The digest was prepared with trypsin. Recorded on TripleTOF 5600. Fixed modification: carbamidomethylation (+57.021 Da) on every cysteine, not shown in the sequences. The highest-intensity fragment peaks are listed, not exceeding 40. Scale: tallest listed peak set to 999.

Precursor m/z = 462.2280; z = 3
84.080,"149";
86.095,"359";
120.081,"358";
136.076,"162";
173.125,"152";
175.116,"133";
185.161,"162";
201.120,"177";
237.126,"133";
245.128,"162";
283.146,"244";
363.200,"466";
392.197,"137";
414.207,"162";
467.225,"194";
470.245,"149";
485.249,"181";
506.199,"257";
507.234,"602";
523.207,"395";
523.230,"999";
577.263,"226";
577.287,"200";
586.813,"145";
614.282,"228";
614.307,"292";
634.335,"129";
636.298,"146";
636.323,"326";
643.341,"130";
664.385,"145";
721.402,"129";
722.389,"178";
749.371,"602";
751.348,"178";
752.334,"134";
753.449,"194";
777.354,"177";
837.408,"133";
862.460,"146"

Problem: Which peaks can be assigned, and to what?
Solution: y1 +R 175.116; y3 +TS 363.200; y4 +C 523.230; y5 +I 636.323; y6 +D 751.348; b5 634.335; b6 +D 749.371; b7 +I 862.460; y2-NH3 245.128; y4-NH3 506.199; b4-NH3 470.245; int PFF 392.197; imm(K-NH3) 84.080; imm(L/I) 86.095; imm(F) 120.081

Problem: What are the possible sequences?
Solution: NKPFFDICTSR
ID confidence: high, 99%

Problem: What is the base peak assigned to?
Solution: The ion y4 accounts for m/z 523.230: the last 4 residues (CTSR), charge 1+.

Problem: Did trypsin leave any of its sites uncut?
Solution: No.

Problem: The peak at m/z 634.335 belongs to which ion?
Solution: Peak at m/z 634.335, assigned b5: the first 5 residues (NKPFF), charge 1+.